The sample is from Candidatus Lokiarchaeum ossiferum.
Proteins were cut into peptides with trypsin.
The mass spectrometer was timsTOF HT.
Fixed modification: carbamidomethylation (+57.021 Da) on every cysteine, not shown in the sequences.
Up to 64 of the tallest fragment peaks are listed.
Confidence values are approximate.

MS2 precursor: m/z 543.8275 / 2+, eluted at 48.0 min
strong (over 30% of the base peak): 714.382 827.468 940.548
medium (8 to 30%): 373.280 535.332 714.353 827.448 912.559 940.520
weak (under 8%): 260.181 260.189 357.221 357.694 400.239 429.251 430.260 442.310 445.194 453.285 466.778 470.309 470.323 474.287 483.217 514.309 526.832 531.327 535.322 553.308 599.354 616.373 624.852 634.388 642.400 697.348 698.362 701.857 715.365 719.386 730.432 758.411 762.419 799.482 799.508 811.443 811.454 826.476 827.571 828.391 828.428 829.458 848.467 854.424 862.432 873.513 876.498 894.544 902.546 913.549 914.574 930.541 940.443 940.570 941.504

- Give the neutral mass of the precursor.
  In daltons, 1085.640, from (m/z − 1.00728) × 2.

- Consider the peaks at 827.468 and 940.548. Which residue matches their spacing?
  They sit 113.080 apart, and that matches leucine or isoleucine (L/I) (residue mass 113.084).

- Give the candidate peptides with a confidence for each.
  RISIEDLLK
ID confidence: 99%
Not ruled out: none found

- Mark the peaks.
  373.280	y3
730.432	y6
930.541	y8
357.221	b3
470.309	b4
599.354	b5
714.382	b6
357.694	b6(2+)
827.468	b7
940.548	b8
400.239	y7-H2O(2+)
453.285	b4-NH3
697.348	b6-NH3
912.559	a8
535.322	p-NH3(2+)
445.194	int SIED

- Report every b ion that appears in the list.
  b3, b4, b5, b6, b7 and b8.

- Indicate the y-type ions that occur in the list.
  y3, y6 and y8.

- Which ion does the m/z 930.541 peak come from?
  The signal at m/z 930.541 corresponds to y8, namely the last 8 residues (ISIEDLLK), charge 1+.